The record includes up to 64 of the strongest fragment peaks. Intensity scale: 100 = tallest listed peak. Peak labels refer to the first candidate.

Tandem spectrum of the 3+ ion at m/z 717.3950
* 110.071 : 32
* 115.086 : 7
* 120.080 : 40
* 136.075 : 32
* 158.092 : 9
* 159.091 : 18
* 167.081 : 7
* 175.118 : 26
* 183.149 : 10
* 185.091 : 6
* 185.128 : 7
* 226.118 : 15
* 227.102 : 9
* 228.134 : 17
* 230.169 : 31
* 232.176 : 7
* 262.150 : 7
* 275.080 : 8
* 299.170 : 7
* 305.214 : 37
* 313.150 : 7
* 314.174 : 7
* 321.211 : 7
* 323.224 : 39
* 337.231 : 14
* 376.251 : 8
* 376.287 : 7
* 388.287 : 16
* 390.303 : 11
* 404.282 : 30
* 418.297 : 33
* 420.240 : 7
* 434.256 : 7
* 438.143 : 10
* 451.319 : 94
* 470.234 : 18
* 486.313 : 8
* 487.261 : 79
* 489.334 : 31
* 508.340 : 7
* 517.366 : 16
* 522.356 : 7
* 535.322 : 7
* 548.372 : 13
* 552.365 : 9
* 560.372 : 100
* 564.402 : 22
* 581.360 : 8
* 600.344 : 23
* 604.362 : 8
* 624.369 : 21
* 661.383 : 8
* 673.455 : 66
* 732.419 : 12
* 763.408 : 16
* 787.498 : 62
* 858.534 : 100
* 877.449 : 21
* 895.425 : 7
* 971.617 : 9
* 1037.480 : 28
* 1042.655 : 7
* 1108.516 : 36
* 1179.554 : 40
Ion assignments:
- y1, 175.118
- y2, 262.150
- y4, 487.261
- y5, 600.344
- y6, 763.408
- y7, 877.449
- y8, 1037.480
- y9, 1108.516
- y10, 1179.554
- b1, 418.297
- b2, 489.334
- b3, 560.372
- b4, 673.455
- b5, 787.498
- b6, 858.534
- b7, 971.617
- b8, 1042.655
- y1-17, 158.092
- y4-17, 470.234
- a1, 390.303
- int AL, 185.128
- int PQ, 226.118
- int LN, 228.134
- int C[Carbamidomethyl]N, 275.080
- int ALN, 299.170
- int PQS, 313.150
- int C[Carbamidomethyl]NY, 438.143
- Imm-Y, 136.075
- tag ion, 305.214
Peptide candidates:
1) [TMTpro]-IAALNALAAC[Carbamidomethyl]NYLPQSR (0.99)
Monoisotopic mass: 2149.1638 Da; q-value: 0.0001; Species: Mus musculus; Measured neutral mass: 2149.163 Da; Residues whose order the peaks leave open: P14-Q15

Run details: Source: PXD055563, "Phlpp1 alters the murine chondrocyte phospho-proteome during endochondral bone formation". Sample organism: Mus musculus. Experimental condition: material: chondrocytes; extract: total protein (unenriched); fraction: 10. Protease used: trypsin. The instrument was Orbitrap Fusion Lumos.